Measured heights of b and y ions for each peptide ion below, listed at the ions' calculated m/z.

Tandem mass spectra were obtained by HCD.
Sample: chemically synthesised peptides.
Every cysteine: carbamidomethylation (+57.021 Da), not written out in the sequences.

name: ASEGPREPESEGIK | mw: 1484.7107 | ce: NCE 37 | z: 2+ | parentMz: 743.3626
| m/z (Th) | RA | Ion |
| :--- | :--- | :--- |
| 147.113 | 78 | y1 |
| 159.076 | 9 | b2 |
| 260.197 | 16 | y2 |
| 288.119 | 2 | b3 |
| 317.218 | 34 | y3 |
| 345.140 | 2 | b4 |
| 412.698 | 1 | b8^2+ |
| 446.261 | 6 | y4 |
| 477.220 | 3 | b9^2+ |
| 520.736 | 3 | b10^2+ |
| 533.293 | 14 | y5 |
| 571.296 | 3 | y10^2+ |
| 598.294 | 10 | b6 |
| 599.807 | 18 | y11^2+ |
| 613.768 | 3 | b12^2+ |
| 662.336 | 2 | y6 |
| 664.328 | 3 | y12^2+ |
| 707.844 | 4 | y13^2+ |
| 727.337 | 18 | b7 |
| 759.388 | 15 | y7 |
| 824.390 | 2 | b8 |
| 888.431 | 4 | y8 |
| 953.432 | 31 | b9 |
| 1040.464 | 15 | b10 |
| 1169.507 | 25 | b11 |
| 1226.528 | 100 | b12 |
| 1327.649 | 2 | y12 |
| 1339.612 | 15 | b13 |

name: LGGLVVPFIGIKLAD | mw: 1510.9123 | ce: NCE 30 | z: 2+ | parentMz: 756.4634
| m/z (Th) | RA | Ion |
| :--- | :--- | :--- |
| 171.113 | 16 | b2 |
| 228.134 | 100 | b3 |
| 341.218 | 41 | b4 |
| 440.287 | 44 | b5 |
| 446.261 | 21 | y4 |
| 487.289 | 8 | y9^2+ |
| 536.824 | 2 | y10^2+ |
| 539.355 | 8 | b6 |
| 559.345 | 32 | y5 |
| 616.366 | 14 | y6 |
| 729.451 | 21 | y7 |
| 783.476 | 2 | b8 |
| 876.519 | 4 | y8 |
| 973.572 | 59 | y9 |
| 1072.640 | 18 | y10 |
| 1171.708 | 18 | y11 |

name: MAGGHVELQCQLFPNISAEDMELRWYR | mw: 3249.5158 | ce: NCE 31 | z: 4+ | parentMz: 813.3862
| m/z (Th) | RA | Ion |
| :--- | :--- | :--- |
| 175.119 | 6 | y1 |
| 203.085 | 1 | b2 |
| 454.187 | 1 | b5 |
| 462.224 | 8 | b9^2+ |
| 527.269 | 5 | y7^2+ |
| 542.239 | 8 | b10^2+ |
| 553.255 | 5 | b6 |
| 584.782 | 1 | y8^2+ |
| 593.954 | 8 | y14^3+ |
| 606.268 | 11 | b11^2+ |
| 642.977 | 3 | y15^3+ |
| 649.303 | 2 | y9^2+ |
| 662.810 | 8 | b12^2+ |
| 682.298 | 6 | b7 |
| 684.822 | 4 | y10^2+ |
| 728.338 | 12 | y11^2+ |
| 784.871 | 6 | b14^2+ |
| 795.382 | 14 | b8 |
| 841.901 | 11 | y13^2+ |
| 890.428 | 100 | y14^2+ |
| 923.440 | 20 | b9 |
| 963.962 | 33 | y15^2+ |
| 1020.504 | 12 | y16^2+ |
| 1053.530 | 4 | y7 |
| 1083.471 | 5 | b10 |
| 1084.533 | 8 | y17^2+ |
| 1164.549 | 3 | y18^2+ |
| 1211.530 | 5 | b11 |
| 1324.614 | 3 | b12 |

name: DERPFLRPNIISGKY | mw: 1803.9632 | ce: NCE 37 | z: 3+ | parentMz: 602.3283
| m/z (Th) | RA | Ion |
| :--- | :--- | :--- |
| 182.081 | 95 | y1 |
| 245.077 | 12 | b2 |
| 310.176 | 20 | y2 |
| 401.178 | 36 | b3 |
| 454.230 | 6 | y4 |
| 457.746 | 12 | b7^2+ |
| 506.272 | 7 | b8^2+ |
| 563.294 | 37 | b9^2+ |
| 619.836 | 34 | b10^2+ |
| 645.299 | 5 | b5 |
| 654.377 | 6 | y11^2+ |
| 676.378 | 30 | b11^2+ |
| 719.894 | 40 | b12^2+ |
| 748.404 | 100 | b13^2+ |
| 758.383 | 6 | b6 |
| 812.452 | 54 | b14^2+ |
| 914.484 | 4 | b7 |

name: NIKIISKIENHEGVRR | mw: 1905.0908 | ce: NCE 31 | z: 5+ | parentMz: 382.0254
| m/z (Th) | RA | Ion |
| :--- | :--- | :--- |
| 175.119 | 37 | y1 |
| 228.134 | 7 | b2 |
| 244.159 | 26 | y4^2+ |
| 251.809 | 15 | y6^3+ |
| 289.823 | 4 | y7^3+ |
| 308.680 | 20 | y5^2+ |
| 332.837 | 2 | y8^3+ |
| 356.229 | 5 | b3 |
| 370.532 | 11 | y9^3+ |
| 377.209 | 19 | y6^2+ |
| 413.230 | 17 | y10^3+ |
| 430.288 | 9 | y3 |
| 434.231 | 49 | y7^2+ |
| 442.241 | 40 | y11^3+ |
| 469.313 | 16 | b4 |
| 473.937 | 3 | b12^3+ |
| 479.936 | 22 | y12^3+ |
| 487.310 | 10 | y4 |
| 498.752 | 90 | y8^2+ |
| 517.630 | 13 | y13^3+ |
| 555.294 | 100 | y9^2+ |
| 582.397 | 2 | b5 |
| 616.353 | 3 | y5 |
| 619.342 | 16 | y10^2+ |
| 662.858 | 57 | y11^2+ |
| 710.401 | 2 | b12^2+ |
| 719.400 | 17 | y12^2+ |
| 775.942 | 4 | y13^2+ |

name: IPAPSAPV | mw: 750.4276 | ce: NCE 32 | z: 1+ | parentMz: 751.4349
| m/z (Th) | RA | Ion |
| :--- | :--- | :--- |
| 211.144 | 24 | b2 |
| 215.139 | 90 | y2 |
| 282.181 | 23 | b3 |
| 286.176 | 23 | y3 |
| 373.208 | 1 | y4 |
| 379.234 | 6 | b4 |
| 466.266 | 14 | b5 |
| 470.261 | 100 | y5 |
| 537.303 | 76 | b6 |
| 541.298 | 11 | y6 |
| 634.356 | 2 | b7 |
| 638.351 | 27 | y7 |

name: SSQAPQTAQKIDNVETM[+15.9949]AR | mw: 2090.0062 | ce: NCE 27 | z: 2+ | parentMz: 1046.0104
| m/z (Th) | RA | Ion |
| :--- | :--- | :--- |
| 175.119 | 8 | y1 |
| 246.156 | 4 | y2 |
| 303.130 | 15 | b3 |
| 374.167 | 23 | b4 |
| 393.191 | 4 | y3 |
| 494.239 | 11 | y4 |
| 623.282 | 10 | y5 |
| 700.326 | 7 | b7 |
| 722.350 | 4 | y6 |
| 746.875 | 4 | y13^2+ |
| 771.363 | 8 | b8 |
| 836.393 | 22 | y7 |
| 859.431 | 100 | y15^2+ |
| 894.949 | 22 | y16^2+ |
| 899.422 | 5 | b9 |
| 951.420 | 21 | y8 |
| 958.978 | 6 | y17^2+ |
| 1064.504 | 16 | y9 |
| 1140.601 | 10 | b11 |
| 1192.599 | 12 | y10 |
| 1255.628 | 11 | b12 |
| 1320.658 | 12 | y11 |
| 1391.695 | 6 | y12 |
| 1492.742 | 5 | y13 |
| 1717.854 | 7 | y15 |

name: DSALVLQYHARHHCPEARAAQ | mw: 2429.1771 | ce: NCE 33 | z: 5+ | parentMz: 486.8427
| m/z (Th) | RA | Ion |
| :--- | :--- | :--- |
| 147.076 | 100 | y1 |
| 203.066 | 42 | b2 |
| 218.114 | 4 | y2 |
| 274.103 | 25 | b3 |
| 371.696 | 13 | y7^2+ |
| 387.187 | 25 | b4 |
| 451.711 | 6 | y8^2+ |
| 486.256 | 6 | b5 |
| 514.248 | 16 | y13^3+ |
| 516.289 | 30 | y5 |
| 520.241 | 22 | y9^2+ |
| 563.607 | 8 | b14^3+ |
| 568.603 | 33 | y14^3+ |
| 611.289 | 29 | y15^3+ |
| 645.331 | 8 | y6 |
| 648.983 | 86 | y16^3+ |
| 666.821 | 5 | y11^2+ |
| 682.006 | 55 | y17^3+ |
| 702.339 | 25 | y12^2+ |
| 714.685 | 7 | b18^3+ |
| 719.701 | 7 | y18^3+ |
| 742.384 | 70 | y7 |
| 743.380 | 27 | y19^3+ |
| 770.869 | 36 | y13^2+ |
| 844.907 | 7 | b14^2+ |
| 852.400 | 25 | y14^2+ |
| 902.415 | 13 | y8 |
| 916.430 | 13 | y15^2+ |

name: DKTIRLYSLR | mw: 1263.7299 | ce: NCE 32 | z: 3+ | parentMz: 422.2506
| m/z (Th) | RA | Ion |
| :--- | :--- | :--- |
| 175.119 | 17 | y1 |
| 244.129 | 3 | b2 |
| 288.203 | 3 | y2 |
| 375.235 | 6 | y3 |
| 404.245 | 4 | y6^2+ |
| 460.787 | 18 | y7^2+ |
| 511.311 | 100 | y8^2+ |
| 538.298 | 5 | y4 |
| 575.359 | 4 | y9^2+ |
| 651.382 | 5 | y5 |

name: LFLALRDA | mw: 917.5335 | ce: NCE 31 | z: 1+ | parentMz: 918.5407
| m/z (Th) | RA | Ion |
| :--- | :--- | :--- |
| 261.160 | 67 | b2 |
| 374.244 | 100 | b3 |
| 445.281 | 85 | b4 |
| 474.267 | 17 | y4 |
| 714.466 | 60 | b6 |
| 829.493 | 86 | b7 |

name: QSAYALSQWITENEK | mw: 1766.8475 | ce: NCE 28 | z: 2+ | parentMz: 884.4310
| m/z (Th) | RA | Ion |
| :--- | :--- | :--- |
| 147.113 | 5 | y1 |
| 216.098 | 33 | b2 |
| 276.155 | 5 | y2 |
| 287.135 | 31 | b3 |
| 390.198 | 20 | y3 |
| 450.198 | 13 | b4 |
| 519.241 | 18 | y4 |
| 521.235 | 12 | b5 |
| 620.289 | 67 | y5 |
| 634.320 | 8 | b6 |
| 721.352 | 3 | b7 |
| 733.373 | 30 | y6 |
| 849.410 | 5 | b8 |
| 919.452 | 49 | y7 |
| 1035.489 | 4 | b9 |
| 1047.510 | 24 | y8 |
| 1134.543 | 100 | y9 |
| 1148.573 | 4 | b10 |
| 1247.627 | 55 | y10 |
| 1318.664 | 43 | y11 |
| 1481.727 | 20 | y12 |
| 1552.764 | 10 | y13 |

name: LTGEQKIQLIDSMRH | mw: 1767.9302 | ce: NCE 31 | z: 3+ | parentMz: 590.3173
| m/z (Th) | RA | Ion |
| :--- | :--- | :--- |
| 156.077 | 30 | y1 |
| 215.139 | 36 | b2 |
| 265.629 | 4 | y4^2+ |
| 312.178 | 4 | y2 |
| 323.142 | 4 | y5^2+ |
| 379.684 | 8 | y6^2+ |
| 385.724 | 1 | b7^2+ |
| 401.203 | 3 | b4 |
| 436.226 | 3 | y7^2+ |
| 443.218 | 8 | y3 |
| 449.753 | 9 | b8^2+ |
| 500.256 | 3 | y8^2+ |
| 506.295 | 5 | b9^2+ |
| 529.262 | 3 | b5 |
| 530.250 | 34 | y4 |
| 556.798 | 1 | y9^2+ |
| 620.845 | 9 | y10^2+ |
| 645.277 | 72 | y5 |
| 657.357 | 9 | b6 |
| 684.874 | 15 | y11^2+ |
| 749.396 | 7 | y12^2+ |
| 758.361 | 40 | y6 |
| 770.441 | 7 | b7 |
| 777.906 | 100 | y13^2+ |
| 807.438 | 4 | b14^2+ |
| 828.430 | 61 | y14^2+ |
| 871.445 | 22 | y7 |
| 898.499 | 14 | b8 |
| 999.504 | 20 | y8 |
| 1011.583 | 9 | b9 |
| 1112.588 | 16 | y9 |
| 1240.683 | 2 | y10 |

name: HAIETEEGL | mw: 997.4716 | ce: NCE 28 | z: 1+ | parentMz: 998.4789
| m/z (Th) | RA | Ion |
| :--- | :--- | :--- |
| 209.103 | 65 | b2 |
| 322.187 | 56 | b3 |
| 451.230 | 76 | b4 |
| 552.278 | 32 | b5 |
| 681.320 | 70 | b6 |
| 810.363 | 100 | b7 |
| 867.384 | 35 | b8 |

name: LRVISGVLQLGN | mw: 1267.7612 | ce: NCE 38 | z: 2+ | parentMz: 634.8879
| m/z (Th) | RA | Ion |
| :--- | :--- | :--- |
| 133.061 | 59 | y1 |
| 190.082 | 43 | y2 |
| 270.192 | 6 | b2 |
| 303.166 | 21 | y3 |
| 363.237 | 7 | b7^2+ |
| 369.261 | 4 | b3 |
| 419.779 | 3 | b8^2+ |
| 431.225 | 3 | y4 |
| 482.345 | 9 | b4 |
| 540.350 | 3 | b10^2+ |
| 544.309 | 1 | y5 |
| 569.377 | 5 | b5 |
| 626.398 | 25 | b6 |
| 643.377 | 6 | y6 |
| 725.467 | 100 | b7 |
| 838.551 | 49 | b8 |
| 966.609 | 73 | b9 |
| 1079.693 | 7 | b10 |
| 1136.715 | 6 | b11 |